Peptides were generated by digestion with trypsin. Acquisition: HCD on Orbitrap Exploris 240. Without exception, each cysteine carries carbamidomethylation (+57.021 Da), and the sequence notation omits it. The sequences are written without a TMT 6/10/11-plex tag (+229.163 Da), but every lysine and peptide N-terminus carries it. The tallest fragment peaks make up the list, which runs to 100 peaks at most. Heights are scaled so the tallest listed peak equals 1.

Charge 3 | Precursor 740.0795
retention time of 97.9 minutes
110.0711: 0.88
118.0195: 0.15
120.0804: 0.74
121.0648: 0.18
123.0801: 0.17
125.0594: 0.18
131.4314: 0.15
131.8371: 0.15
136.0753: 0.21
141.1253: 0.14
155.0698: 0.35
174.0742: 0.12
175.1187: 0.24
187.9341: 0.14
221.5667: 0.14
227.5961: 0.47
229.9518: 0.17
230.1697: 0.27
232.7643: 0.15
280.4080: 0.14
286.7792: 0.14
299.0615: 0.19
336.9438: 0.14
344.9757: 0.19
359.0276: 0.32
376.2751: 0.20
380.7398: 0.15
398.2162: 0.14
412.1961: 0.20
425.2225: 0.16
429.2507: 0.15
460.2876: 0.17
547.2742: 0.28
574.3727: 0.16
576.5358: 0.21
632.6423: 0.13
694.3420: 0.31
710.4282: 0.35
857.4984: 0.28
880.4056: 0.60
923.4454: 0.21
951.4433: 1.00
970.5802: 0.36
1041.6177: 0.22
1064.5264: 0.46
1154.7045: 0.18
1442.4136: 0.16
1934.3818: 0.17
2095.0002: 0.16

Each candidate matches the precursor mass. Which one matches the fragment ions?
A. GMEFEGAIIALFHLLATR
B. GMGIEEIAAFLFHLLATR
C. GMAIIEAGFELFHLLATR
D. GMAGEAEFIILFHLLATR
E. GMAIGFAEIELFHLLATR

It is A, GMEFEGAIIALFHLLATR. Matched fragment ions of the b and y series: 13 for A, 6 for B, 6 for C, 6 for D and 6 for E.

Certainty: high
Interpreted peaks:
| m/z | ion |
|---|---|
| 951.4433 | b7 |
| 110.0711 | imm(H) |
| 120.0804 | imm(F) |
| 880.4056 | b6 |
| 1064.5264 | b8 |
| 970.5802 | y8 |
| 710.4282 | y6 |
| 694.3420 | b4 |
| 547.2742 | b3 |
| 857.4984 | y7 |
| 230.1697 | tag ion |
| 175.1187 | y1 |
| 1041.6177 | y9 |
| 923.4454 | a7 |
| 1154.7045 | y10 |
| 460.2876 | y4 |
| 429.2507 | y7++ |
| 398.2162 | int LFH |